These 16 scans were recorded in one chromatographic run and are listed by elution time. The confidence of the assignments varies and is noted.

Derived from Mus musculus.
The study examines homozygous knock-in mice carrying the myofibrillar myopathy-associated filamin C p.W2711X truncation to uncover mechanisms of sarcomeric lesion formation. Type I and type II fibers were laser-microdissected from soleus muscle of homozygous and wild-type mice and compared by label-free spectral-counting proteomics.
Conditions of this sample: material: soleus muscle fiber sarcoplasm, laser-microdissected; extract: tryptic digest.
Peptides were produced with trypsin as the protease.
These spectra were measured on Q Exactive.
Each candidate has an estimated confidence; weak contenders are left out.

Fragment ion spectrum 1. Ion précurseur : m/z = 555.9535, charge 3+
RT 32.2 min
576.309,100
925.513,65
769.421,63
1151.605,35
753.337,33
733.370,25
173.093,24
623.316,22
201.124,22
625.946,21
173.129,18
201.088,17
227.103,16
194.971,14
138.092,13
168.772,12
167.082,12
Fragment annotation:
| m/z | ion |
|---|---|
| 769.421 | y6 |
| 925.513 | y8 +GV |
| 1151.605 | y10 +PE |
| 576.309 | y10^2 |
| 733.370 | y13^2 +AEN |
| 201.124 | b2 +VT |
| 173.129 | a2 |
| 173.093 | int. TA |
| 201.088 | int. AE |
| 227.103 | int. PE |
Peptide matches: {"VTAENPEGVTEHK(fo)VK": "outside chance"}

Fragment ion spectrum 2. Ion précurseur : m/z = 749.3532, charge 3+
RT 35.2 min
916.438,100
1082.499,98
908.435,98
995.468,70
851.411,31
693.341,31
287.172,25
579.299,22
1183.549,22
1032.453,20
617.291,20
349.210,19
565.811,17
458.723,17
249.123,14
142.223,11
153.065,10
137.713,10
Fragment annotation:
| m/z | ion |
|---|---|
| 349.210 | y3 +TTK |
| 579.299 | y5 +TE |
| 693.341 | y6 +N |
| 851.411 | y8 +SA |
| 908.435 | y9 +G |
| 995.468 | y10 +S |
| 1082.499 | y11 +S |
| 1183.549 | y12 +T |
| 287.172 | b2 +(cam)-TK |
| 617.291 | b5 +SEN |
| 916.438 | b8 +GLE |
| 458.723 | b8^2 |
| 249.123 | int. FT |
Peptide matches: {"(cam)-TKSENGLEFTSSGSANTETTK": "uncertain", "TK(cam)SENGLEFTSSGSANTETTK": "outside chance"}
Positional isomers that this scan does not fully resolve.

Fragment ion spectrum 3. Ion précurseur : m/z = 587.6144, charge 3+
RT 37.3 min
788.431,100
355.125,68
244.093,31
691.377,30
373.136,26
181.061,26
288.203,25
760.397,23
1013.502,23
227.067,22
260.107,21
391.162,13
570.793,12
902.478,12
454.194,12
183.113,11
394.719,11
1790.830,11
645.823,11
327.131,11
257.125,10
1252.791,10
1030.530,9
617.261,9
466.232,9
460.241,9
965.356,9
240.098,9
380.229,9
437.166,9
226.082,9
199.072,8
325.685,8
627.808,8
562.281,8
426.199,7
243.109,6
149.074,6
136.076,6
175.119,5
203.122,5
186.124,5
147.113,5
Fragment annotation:
| m/z | ion |
|---|---|
| 147.113 | y1 +K |
| 466.232 | y3 +FD(cam) |
| 691.377 | y5 +PK |
| 788.431 | y6 +P |
| 394.719 | y6^2 |
| 902.478 | y7 +N |
| 1030.530 | y8 +Q |
| 373.136 | b3 +EDQ |
| 1013.502 | y8-NH3 |
| 570.793 | y9-H2O^2 |
| 227.067 | b2-H2O |
| 355.125 | b3-H2O |
| 454.194 | b4-H2O |
| 243.109 | int. QN |
| 244.093 | int. DQ |
| 257.125 | int. QQ |
| 260.107 | int. MQ |
Peptide matches: {"EDQVMQQNPPKFD(cam)K": "favoured", "EDQVMQQNPPKFDK(cam)": "outside chance"}
Positional isomers that this scan does not fully resolve.

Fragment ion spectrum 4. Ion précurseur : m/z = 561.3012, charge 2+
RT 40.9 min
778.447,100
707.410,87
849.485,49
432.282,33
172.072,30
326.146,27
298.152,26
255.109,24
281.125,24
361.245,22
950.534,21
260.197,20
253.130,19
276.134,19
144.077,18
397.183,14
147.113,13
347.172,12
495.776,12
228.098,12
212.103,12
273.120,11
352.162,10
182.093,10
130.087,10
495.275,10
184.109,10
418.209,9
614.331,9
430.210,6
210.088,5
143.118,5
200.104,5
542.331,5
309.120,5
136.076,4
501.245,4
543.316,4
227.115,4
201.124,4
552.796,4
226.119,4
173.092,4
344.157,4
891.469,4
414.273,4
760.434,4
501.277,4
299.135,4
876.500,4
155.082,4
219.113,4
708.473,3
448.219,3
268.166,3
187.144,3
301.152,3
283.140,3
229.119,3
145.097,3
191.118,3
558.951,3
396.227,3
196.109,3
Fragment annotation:
| m/z | ion |
|---|---|
| 147.113 | y1 +K |
| 260.197 | y2 +L |
| 361.245 | y3 +T |
| 432.282 | y4 +A |
| 707.410 | y6 +FQ |
| 778.447 | y7 +A |
| 849.485 | y8 +A |
| 950.534 | y9 +T |
| 172.072 | b2 +(cam)-GG |
| 273.120 | b3 +T |
| 344.157 | b4 +A |
| 130.087 | y1-NH3 |
| 414.273 | y4-H2O |
| 542.331 | y5-H2O |
| 543.316 | y5-NH3 |
| 760.434 | y7-H2O |
| 495.275 | y10-H2O^2 |
| 255.109 | b3-H2O |
| 326.146 | b4-H2O |
| 397.183 | b5-H2O |
| 144.077 | a2 |
| 145.097 | int. TA-CO |
| 155.082 | int. TA-H2O |
| 173.092 | int. TA |
| 191.118 | int. AF-CO |
| 200.104 | int. QA |
| 219.113 | int. AF |
| 276.134 | int. FQ |
| 283.140 | int. QAT-H2O |
| 301.152 | int. QAT |
| 347.172 | int. AFQ |
| 418.209 | int. AAFQ |
| 448.219 | int. FQAT |
| 495.776 | y10-H2O^2 13C |
Peptide matches: {"(cam)-GGTAAFQATLK": "favoured"}

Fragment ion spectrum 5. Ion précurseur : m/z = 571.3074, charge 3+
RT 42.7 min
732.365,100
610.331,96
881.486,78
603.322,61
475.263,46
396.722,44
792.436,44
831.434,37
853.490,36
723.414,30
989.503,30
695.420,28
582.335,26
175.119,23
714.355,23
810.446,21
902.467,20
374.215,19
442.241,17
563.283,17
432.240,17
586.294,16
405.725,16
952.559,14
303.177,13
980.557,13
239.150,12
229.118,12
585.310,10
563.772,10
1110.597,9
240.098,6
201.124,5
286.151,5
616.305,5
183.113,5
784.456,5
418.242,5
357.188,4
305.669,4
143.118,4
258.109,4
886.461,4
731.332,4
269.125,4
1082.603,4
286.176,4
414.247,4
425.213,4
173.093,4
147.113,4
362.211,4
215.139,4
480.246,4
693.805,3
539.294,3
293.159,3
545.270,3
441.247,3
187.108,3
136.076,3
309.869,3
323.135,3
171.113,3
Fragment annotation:
| m/z | ion |
|---|---|
| 175.119 | y1 +R |
| 303.177 | y2 +Q |
| 374.215 | y3 +A |
| 475.263 | y4 +T |
| 603.322 | y5 +Q |
| 732.365 | y6 +E |
| 831.434 | y7 +V |
| 902.467 | y8 +A |
| 989.503 | y9 +S |
| 442.241 | b3 +(cam)-VRE |
| 539.294 | b4 +P |
| 610.331 | b5 +A |
| 305.669 | b5^2 |
| 723.414 | b6 +I |
| 362.211 | b6^2 |
| 810.446 | b7 +S |
| 405.725 | b7^2 |
| 881.486 | b8 +A |
| 441.247 | b8^2 |
| 980.557 | b9 +V |
| 286.151 | y2-NH3 |
| 357.188 | y3-NH3 |
| 585.310 | y5-H2O |
| 586.294 | y5-NH3 |
| 293.159 | y5-H2O^2 |
| 714.355 | y6-H2O |
| 425.213 | b3-NH3 |
| 792.436 | b7-H2O |
| 396.722 | b7-H2O^2 |
| 432.240 | b8-H2O^2 |
| 414.247 | a3 |
| 582.335 | a5 |
| 695.420 | a6 |
| 853.490 | a8 |
| 952.559 | a9 |
| 143.118 | int. AV-CO |
| 171.113 | int. AV |
| 173.093 | int. TA |
| 183.113 | int. IS-H2O |
| 201.124 | int. IS |
| 229.118 | int. VE |
| 240.098 | int. EQ-H2O |
| 258.109 | int. EQ |
Peptide matches: {"(cam)-VREPAISAVEQTAQR": "uncertain", "VRE(cam)PAISAVEQTAQR": "outside chance"}
Positional isomers that this scan does not fully resolve.

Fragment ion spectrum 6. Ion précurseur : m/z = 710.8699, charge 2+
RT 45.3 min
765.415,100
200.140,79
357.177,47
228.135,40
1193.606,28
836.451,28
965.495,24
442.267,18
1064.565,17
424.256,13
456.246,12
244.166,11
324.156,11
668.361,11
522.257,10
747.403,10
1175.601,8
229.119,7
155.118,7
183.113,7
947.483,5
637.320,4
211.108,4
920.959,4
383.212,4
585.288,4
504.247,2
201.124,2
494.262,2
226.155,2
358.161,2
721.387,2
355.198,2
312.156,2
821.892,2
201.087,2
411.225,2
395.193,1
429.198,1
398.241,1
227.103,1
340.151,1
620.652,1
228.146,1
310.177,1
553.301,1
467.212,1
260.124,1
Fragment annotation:
| m/z | ion |
|---|---|
| 244.166 | y2 +PK |
| 442.267 | y4 +PT |
| 668.361 | y6 +PE |
| 765.415 | y7 +P |
| 383.212 | y7^2 |
| 836.451 | y8 +A |
| 965.495 | y9 +E |
| 1064.565 | y10 +V |
| 1193.606 | y11 +E |
| 228.135 | b2 +(cam)-AV |
| 357.177 | b3 +E |
| 456.246 | b4 +V |
| 585.288 | b5 +E |
| 226.155 | y2-H2O |
| 424.256 | y4-H2O |
| 553.301 | y5-H2O |
| 747.403 | y7-H2O |
| 947.483 | y9-H2O |
| 1175.601 | y11-H2O |
| 200.140 | a2 |
| 201.087 | int. EA |
| 201.124 | int. VE-CO |
| 211.108 | int. VE-H2O |
| 227.103 | int. PE |
| 229.119 | int. VE |
| 324.156 | int. PPE |
| 340.151 | int. EVE-H2O |
| 358.161 | int. EVE |
| 395.193 | int. EAPP |
| 429.198 | int. EVEA |
| 522.257 | int. PPEPT |
Peptide matches: {"(cam)-AVEVEAPPEPTPK": "favoured"}

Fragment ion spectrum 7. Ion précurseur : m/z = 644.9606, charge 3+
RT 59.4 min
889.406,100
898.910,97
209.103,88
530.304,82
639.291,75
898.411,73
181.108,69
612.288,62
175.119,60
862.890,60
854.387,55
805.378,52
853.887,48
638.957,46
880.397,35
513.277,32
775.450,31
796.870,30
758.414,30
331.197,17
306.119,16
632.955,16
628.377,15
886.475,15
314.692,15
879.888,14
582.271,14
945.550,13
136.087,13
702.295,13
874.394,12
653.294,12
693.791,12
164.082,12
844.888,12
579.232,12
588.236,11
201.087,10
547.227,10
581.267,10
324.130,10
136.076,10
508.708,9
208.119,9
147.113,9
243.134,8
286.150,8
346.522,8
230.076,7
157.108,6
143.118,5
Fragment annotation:
| m/z | ion |
|---|---|
| 175.119 | y1 +R |
| 530.304 | y4 +NLQ |
| 758.414 | y6 +ID |
| 886.475 | y7 +Q |
| 612.288 | y10^2 +LGE(ca) |
| 805.378 | y14^2 |
| 862.890 | y15^2 +D |
| 898.411 | y16^2 +A |
| 209.103 | b2 +HA |
| 324.130 | b3 +D |
| 581.267 | b6 +SVA |
| 588.236 | b11^2 |
| 702.295 | b13^2 +ID |
| 879.888 | b16^2 +NLQ |
| 157.108 | y1-H2O |
| 286.150 | y2-NH3 |
| 513.277 | y4-NH3 |
| 796.870 | y14-NH3^2 |
| 853.887 | y15-H2O^2 |
| 889.406 | y16-H2O^2 |
| 306.119 | b3-H2O |
| 579.232 | b11-H2O^2 |
| 181.108 | a2 |
| 638.957 | precursor-H2O^3 |
| 639.291 | precursor-NH3^3 |
| 201.087 | int. AE |
| 230.076 | int. DN |
| 243.134 | int. EL |
| 854.387 | y15-H2O^2 13C |
| 898.910 | y16^2 13C |
Peptide matches: {"HADSVAELGEQIDNLQR and a calcium ion in place of two protons (+37.947 Da), position not fixed by the fragments": "probable"}

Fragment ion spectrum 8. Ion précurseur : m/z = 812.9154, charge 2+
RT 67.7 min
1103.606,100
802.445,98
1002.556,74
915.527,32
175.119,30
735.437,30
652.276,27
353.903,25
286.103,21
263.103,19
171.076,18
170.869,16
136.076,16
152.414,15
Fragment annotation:
| m/z | ion |
|---|---|
| 175.119 | y1 +R |
| 802.445 | y7 |
| 915.527 | y8 +L |
| 1002.556 | y9 +S |
| 1103.606 | y10 +T |
| 171.076 | b2-H2O |
| 286.103 | b3-H2O |
| 263.103 | int. DF |
Peptide matches: {"STDFATSLSVK(fo)DAVR": "outside chance"}

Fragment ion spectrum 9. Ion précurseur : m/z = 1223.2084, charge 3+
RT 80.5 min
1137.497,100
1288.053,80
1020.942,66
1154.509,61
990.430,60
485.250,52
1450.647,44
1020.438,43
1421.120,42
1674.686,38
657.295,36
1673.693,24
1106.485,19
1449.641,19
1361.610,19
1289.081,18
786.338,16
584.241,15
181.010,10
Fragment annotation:
| m/z | ion |
|---|---|
| 485.250 | y3 +FYR |
| 657.295 | y5 +GD |
| 786.338 | y6 +E |
| 990.430 | y8 +GF |
| 1137.497 | y9 +F |
| 1673.693 | y15 |
| 1020.438 | y19^2 |
| 1421.120 | y28^2 |
| 1449.641 | y29^2 +G |
| 1361.610 | b16 |
| 584.241 | b7-H2O |
| 1020.942 | y19^2 13C |
| 1674.686 | y15 13C |
Peptide matches: {"GSQGSQGPAGPP(ox)GPP(ox)GPP(ox)GPP(ox)GVSGGGYDFGFEGDFYR": "outside chance"}

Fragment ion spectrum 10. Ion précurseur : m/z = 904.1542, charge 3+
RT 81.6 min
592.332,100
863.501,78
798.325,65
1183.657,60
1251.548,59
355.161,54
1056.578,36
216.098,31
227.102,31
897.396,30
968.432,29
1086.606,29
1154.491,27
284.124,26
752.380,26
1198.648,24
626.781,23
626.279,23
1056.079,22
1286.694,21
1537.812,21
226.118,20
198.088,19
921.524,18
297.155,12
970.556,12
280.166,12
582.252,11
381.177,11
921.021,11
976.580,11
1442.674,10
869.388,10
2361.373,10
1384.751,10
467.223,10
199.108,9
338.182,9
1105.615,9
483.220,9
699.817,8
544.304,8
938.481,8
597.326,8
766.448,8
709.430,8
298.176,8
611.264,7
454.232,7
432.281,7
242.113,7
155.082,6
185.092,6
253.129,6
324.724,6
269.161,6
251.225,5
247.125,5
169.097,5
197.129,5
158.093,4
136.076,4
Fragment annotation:
| m/z | ion |
|---|---|
| 709.430 | y7 |
| 766.448 | y8 +G |
| 863.501 | y9 +P |
| 976.580 | y10 +I |
| 1384.751 | y13 +VH(cam)D |
| 1056.079 | y20^2 |
| 1105.615 | y21^2 +V |
| 216.098 | b2 +NT |
| 1198.648 | b12 |
| 298.176 | y6-NH3^2 |
| 198.088 | b2-H2O |
| 297.155 | b3-H2O |
| 355.161 | b4-NH3 |
| 483.220 | b5-H2O |
| 1056.578 | y20^2 13C |
Peptide matches: {"NTVGEVGDVITIQVH(cam)DIPGPPTGPIK": "outside chance", "NTVGEVGD(cam)VITIQVHDIPGPPTGPIK": "outside chance"}
Positional isomers that this scan does not fully resolve.

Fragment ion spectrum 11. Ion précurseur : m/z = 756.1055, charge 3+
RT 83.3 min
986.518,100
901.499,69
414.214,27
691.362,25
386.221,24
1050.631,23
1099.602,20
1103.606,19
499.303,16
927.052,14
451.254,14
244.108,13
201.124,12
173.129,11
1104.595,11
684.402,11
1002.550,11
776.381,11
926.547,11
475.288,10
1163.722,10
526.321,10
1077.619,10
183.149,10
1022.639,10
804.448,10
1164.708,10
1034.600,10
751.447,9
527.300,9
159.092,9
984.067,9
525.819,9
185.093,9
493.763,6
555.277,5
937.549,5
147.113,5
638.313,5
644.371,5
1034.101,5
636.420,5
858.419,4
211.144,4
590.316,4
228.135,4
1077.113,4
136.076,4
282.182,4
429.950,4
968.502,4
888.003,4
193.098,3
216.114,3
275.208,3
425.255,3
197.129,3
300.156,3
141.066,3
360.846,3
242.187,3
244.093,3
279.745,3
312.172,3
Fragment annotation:
| m/z | ion |
|---|---|
| 147.113 | y1 +K |
| 475.288 | y4 +QTV |
| 590.316 | y5 +D |
| 691.362 | y6 +T |
| 804.448 | y7 +L |
| 901.499 | y8 +P |
| 451.254 | y8^2 |
| 1002.550 | y9 +T |
| 1103.606 | y10 +T |
| 926.547 | y16^2 |
| 984.067 | y17^2 +D |
| 1077.113 | y19^2 +SV |
| 201.124 | b2 +LS |
| 684.402 | b6 |
| 1050.631 | b9 +PLK(fo) |
| 525.819 | b9^2 |
| 1163.722 | b10 +I |
| 282.182 | b3-H2O |
| 888.003 | b16-NH3^2 |
| 173.129 | a2 |
| 1022.639 | a9 |
| 300.156 | int. TTP |
| 555.277 | int. PLTDQ |
| 526.321 | b9^2 13C |
| 927.052 | y16^2 13C |
Peptide matches: {"LSVDLRPLK(fo)ITTPLTDQTVK": "probable"}
Chemical formula: C101H176N26O32
From protein: Myosin-binding protein C, slow-type (Mybpc1, A0A571BEN1)

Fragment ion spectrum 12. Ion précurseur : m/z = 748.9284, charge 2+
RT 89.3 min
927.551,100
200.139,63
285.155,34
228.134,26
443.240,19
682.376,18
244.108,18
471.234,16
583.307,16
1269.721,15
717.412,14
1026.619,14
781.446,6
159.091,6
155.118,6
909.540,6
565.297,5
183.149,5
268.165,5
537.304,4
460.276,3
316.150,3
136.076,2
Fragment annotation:
| m/z | ion |
|---|---|
| 460.276 | y4 |
| 717.412 | y7 +GSL |
| 927.551 | y9 +PI |
| 1026.619 | y10 +V |
| 1269.721 | y12 +GW |
| 228.134 | b2 +(cam)-GI |
| 285.155 | b3 +G |
| 471.234 | b4 +W |
| 909.540 | y9-H2O |
| 200.139 | a2 |
| 443.240 | a4 |
| 244.108 | int. GW |
| 268.165 | int. PIG |
| 316.150 | int. SLD |
| 583.307 | int. PIGSLD |
| 159.091 | immonium W |
Peptide matches: {"(cam)-GIGWVPIGSLDVVK": "outside chance"}

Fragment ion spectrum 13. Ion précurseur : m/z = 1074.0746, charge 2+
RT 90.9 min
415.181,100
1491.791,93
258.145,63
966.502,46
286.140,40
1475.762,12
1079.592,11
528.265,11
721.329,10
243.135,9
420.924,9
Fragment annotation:
| m/z | ion |
|---|---|
| 966.502 | y8 |
| 1079.592 | y9 +L |
| 1491.791 | y13 |
| 286.140 | b2 +(cam)-DI |
| 415.181 | b3 +E |
| 528.265 | b4 +I |
| 258.145 | a2 |
| 243.135 | int. IE |
| 721.329 | int. PFNTFN |
Peptide matches: {"(cam)-DIEIKPSVELPFNTFNVK": "uncertain"}

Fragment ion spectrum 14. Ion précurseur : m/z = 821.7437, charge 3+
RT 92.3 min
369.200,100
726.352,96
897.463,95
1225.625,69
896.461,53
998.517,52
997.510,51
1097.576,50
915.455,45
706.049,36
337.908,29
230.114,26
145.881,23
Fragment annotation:
| m/z | ion |
|---|---|
| 369.200 | y2 +H(cam)R |
| 726.352 | y5 +LED |
| 896.461 | y7 +GL |
| 997.510 | y8 +T |
| 1225.625 | y10 +EV |
| 915.455 | y15^2 |
| 230.114 | int. TQ |
| 998.517 | y8 13C |
Peptide matches: {"ASFTNIIDTQFEVTGLLEDH(cam)R": "uncertain"}

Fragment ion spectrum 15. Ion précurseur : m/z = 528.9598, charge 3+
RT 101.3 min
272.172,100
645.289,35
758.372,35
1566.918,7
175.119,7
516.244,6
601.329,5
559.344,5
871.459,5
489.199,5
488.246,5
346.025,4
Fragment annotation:
| m/z | ion |
|---|---|
| 175.119 | y1 +R |
| 272.172 | y2 +P |
| 488.246 | y4 +TD |
| 601.329 | y5 +L |
| 516.244 | b4 |
| 645.289 | b5 +E |
| 758.372 | b6 +L |
| 871.459 | b7 +L |
| 489.199 | int. PDFE |
Peptide matches: {"(cam)-VPDFELLLLTDPR": "favoured"}

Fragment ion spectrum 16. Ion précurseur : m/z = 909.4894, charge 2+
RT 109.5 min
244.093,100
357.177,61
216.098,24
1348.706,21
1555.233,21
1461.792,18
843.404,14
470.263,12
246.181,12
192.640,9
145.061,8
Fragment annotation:
| m/z | ion |
|---|---|
| 246.181 | y2 +VK |
| 1348.706 | y11 |
| 1461.792 | y12 +L |
| 244.093 | b2 +(cam)-DA |
| 357.177 | b3 +L |
| 470.263 | b4 +L |
| 145.061 | a1 |
| 216.098 | a2 |
Peptide matches: {"(cam)-DALLQYLEQQALEVK": "uncertain"}